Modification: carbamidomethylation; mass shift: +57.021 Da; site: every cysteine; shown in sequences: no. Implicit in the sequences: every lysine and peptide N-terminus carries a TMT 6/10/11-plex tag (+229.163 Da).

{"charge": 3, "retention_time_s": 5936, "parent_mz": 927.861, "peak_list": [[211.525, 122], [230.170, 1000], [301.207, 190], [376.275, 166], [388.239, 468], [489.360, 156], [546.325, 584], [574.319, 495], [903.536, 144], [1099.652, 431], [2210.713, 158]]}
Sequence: ASWPPEWLEKPVGEDILK
Probability: 0.90
Molecular formula: C123[13C]12H208N25[15N]3O34
Monoisotopic mass: 2780.5721 Da
Cleavages seen: 7 of 17
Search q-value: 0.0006
Taxon: Danio rerio
Precursor neutral mass: 2780.561 Da
Interpreted peaks: cleaved tag (230.170) | a3 (546.325) | b3 (574.319) | b2 (388.239) | y8 (1099.652) | b1 (301.207) | y1 (376.275) | y2 (489.360) | y6 (903.536)

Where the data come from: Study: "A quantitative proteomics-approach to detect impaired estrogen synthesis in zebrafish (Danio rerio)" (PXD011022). Source species: Danio rerio. The sample: material: liver; time: 21 days exposure. The proteins were cleaved with trypsin. Note that the instrument was Q Exactive.